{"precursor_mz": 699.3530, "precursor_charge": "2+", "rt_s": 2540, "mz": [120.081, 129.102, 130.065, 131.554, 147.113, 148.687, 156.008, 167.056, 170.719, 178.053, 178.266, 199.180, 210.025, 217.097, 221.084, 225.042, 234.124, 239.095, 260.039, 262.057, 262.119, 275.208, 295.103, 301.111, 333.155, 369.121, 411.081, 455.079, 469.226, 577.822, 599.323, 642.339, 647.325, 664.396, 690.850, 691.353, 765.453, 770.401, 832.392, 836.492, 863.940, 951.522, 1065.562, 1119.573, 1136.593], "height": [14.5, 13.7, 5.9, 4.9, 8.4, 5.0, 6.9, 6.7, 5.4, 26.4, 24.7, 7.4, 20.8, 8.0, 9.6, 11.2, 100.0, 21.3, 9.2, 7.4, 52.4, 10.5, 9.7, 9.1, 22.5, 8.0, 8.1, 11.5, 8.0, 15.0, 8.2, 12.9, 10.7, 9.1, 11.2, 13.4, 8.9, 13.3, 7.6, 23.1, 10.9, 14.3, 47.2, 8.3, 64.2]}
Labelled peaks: 147.113 -> y1 +K, 275.208 -> y2 +K, 664.396 -> y5 +FEI, 765.453 -> y6 +T, 836.492 -> y7 +A, 951.522 -> y8 +D, 1065.562 -> y9 +N, 1136.593 -> y10 +A, 642.339 -> y11++ +F, 262.119 -> b2 +NF, 333.155 -> b3 +A, 129.102 -> y1-H2O, 1119.573 -> y10-NH3, 234.124 -> a2, 690.850 -> parent-NH3++, 120.081 -> Imm-F, 691.353 -> parent-NH3++ 13C
Top hit: NFANDATFEIKK, probability 99%
Chemical formula: C63H96N16O20 | Monoisotopic mass: 1396.6987 Da | Error: -5.2 ppm | From protein: Pyruvate dehydrogenase E1 component subunit alpha, somatic form, mitochondrial (Pdha1, P35486) | Species: Mus musculus | Precursor neutral mass: 1396.691 Da | Residues the ladder does not order: F8-I10

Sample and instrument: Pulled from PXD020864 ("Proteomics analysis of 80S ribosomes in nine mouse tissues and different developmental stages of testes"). This sample is of Mus musculus origin. Digestion protease: trypsin. Fragment spectra were generated by HCD and measured on Orbitrap Fusion Lumos.